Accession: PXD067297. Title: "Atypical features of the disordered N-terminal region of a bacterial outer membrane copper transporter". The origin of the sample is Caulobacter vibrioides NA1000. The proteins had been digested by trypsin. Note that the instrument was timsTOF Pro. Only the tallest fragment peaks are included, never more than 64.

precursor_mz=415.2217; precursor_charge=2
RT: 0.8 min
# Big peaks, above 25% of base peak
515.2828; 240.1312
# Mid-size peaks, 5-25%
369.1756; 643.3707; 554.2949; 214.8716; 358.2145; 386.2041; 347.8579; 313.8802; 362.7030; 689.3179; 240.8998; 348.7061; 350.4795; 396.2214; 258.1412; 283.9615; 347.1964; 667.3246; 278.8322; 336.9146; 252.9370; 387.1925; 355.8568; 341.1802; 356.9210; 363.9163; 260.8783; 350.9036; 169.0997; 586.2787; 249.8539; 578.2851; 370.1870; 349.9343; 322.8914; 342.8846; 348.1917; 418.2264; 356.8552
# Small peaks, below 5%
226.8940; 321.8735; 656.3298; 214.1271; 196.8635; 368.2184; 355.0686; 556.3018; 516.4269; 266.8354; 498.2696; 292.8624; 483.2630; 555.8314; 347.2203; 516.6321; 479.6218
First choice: DAKPAAEK - very likely, 95%
Molecular formula: C35H60N10O13 | Precursor mass error: -6.4 ppm | Intensity explained: 36% | Backbone bonds with an ion: 5 of 7 | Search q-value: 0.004 | Protein: TonB-dependent receptor (CCNA_03248, A0A0H3CB68) | Position in protein: 27-34 | Cleavage: one end was not made by the enzyme | Stretches of unproven order: D1-A2, E7-K8
Annotation: 515.2828 = y5, 369.1756 = int. PAAE, 643.3707 = y6, 554.2949 = b6, 348.7061 = y7-H2O^2, 258.1412 = y5^2, 347.1964 = y3, 418.2264 = y4, 483.2630 = b5